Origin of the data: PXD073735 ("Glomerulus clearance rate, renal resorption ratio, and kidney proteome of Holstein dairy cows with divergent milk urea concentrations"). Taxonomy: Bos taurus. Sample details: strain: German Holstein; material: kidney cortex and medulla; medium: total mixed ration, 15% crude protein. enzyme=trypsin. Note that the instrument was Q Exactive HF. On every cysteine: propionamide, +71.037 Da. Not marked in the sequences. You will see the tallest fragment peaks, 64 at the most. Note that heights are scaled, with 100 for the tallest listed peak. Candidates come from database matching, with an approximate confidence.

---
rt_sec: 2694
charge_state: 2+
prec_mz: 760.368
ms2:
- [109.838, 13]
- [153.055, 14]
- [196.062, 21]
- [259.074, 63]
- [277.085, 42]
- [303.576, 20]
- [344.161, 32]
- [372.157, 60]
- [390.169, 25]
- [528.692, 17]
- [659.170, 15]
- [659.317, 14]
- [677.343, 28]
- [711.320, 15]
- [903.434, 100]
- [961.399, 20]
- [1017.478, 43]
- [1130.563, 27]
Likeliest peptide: EM[Oxidation]ILNPEGDVTSAK (90%)
PTMs: oxidation on M2 | Chemical formula: C63H106N16O25S | Explained intensity: 68% | Bonds covered: 5 of 13 | From protein: RNA-binding protein 12 (RBM12, F1MND5) | Protein positions: 530-543 | Species: Bos taurus | Measured neutral mass: 1518.721 Da | Stretches of unproven order: E1-M2, P6-E7, G8-K14
Identified fragments: 259.074 is b2-H2O, 277.085 is b2, 372.157 is b3-H2O, 390.169 is b3, 677.343 is y7, 903.434 is y9, 1017.478 is y10, 1130.563 is y11